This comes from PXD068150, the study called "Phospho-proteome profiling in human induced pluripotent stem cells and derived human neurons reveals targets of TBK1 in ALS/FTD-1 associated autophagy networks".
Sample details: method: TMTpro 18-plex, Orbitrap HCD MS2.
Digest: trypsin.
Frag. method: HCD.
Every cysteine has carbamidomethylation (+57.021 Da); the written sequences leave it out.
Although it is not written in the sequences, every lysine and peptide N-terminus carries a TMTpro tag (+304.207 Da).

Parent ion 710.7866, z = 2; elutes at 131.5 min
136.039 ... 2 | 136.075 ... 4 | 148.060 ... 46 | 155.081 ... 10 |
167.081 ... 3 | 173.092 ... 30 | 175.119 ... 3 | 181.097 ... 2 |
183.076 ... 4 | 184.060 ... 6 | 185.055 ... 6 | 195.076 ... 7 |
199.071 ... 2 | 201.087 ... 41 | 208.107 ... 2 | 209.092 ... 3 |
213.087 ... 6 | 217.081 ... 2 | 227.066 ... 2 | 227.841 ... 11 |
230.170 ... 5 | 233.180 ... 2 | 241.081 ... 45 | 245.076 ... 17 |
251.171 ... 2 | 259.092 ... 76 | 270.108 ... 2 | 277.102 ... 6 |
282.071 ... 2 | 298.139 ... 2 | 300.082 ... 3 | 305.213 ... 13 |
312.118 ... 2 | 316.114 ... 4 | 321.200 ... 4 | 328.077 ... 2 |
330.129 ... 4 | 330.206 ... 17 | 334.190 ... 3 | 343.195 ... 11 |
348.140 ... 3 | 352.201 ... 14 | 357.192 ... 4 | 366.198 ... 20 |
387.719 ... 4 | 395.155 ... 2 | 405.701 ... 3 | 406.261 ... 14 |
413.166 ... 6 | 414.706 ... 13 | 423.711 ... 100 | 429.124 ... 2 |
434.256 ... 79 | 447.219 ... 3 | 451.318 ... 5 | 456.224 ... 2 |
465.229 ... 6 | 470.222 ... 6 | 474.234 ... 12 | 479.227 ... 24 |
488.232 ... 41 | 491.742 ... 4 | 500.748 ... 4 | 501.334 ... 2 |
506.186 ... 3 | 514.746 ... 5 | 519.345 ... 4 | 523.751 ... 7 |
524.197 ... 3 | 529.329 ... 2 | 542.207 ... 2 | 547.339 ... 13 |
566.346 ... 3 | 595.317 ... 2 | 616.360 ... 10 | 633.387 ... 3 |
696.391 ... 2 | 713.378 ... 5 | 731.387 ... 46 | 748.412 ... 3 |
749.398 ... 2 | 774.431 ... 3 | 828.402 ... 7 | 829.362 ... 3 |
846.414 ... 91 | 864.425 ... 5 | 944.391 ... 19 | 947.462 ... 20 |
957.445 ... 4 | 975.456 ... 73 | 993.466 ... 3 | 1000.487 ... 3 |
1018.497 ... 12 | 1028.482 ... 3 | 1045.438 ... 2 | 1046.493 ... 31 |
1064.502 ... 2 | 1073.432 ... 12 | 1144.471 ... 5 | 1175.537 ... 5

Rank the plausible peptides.
* EIS(ph)DDEAEE, probability 99%

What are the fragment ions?
148.060,y1
173.092,EA-CO internal
183.076,EA-H2O internal
201.087,EA internal
217.081,DE-CO internal
227.066,DE-H2O internal
245.076,DE internal
259.092,y2-H2O
277.102,y2
305.213,cleaved tag
316.114,DEA internal
330.129,y3-H2O
348.140,y3
406.261,a1
434.256,b1
519.345,a2
529.329,b2-H2O
547.339,b2
616.360,b3-H3PO4
731.387,b4-H3PO4
829.362,b4
846.414,b5-H3PO4
944.391,b5
975.456,b6-H3PO4
1045.438,a6
1046.493,b7-H3PO4
1073.432,b6
1144.471,b7
1175.537,b8-H3PO4

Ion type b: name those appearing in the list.
b1, b2, b4, b5, b6 and b7.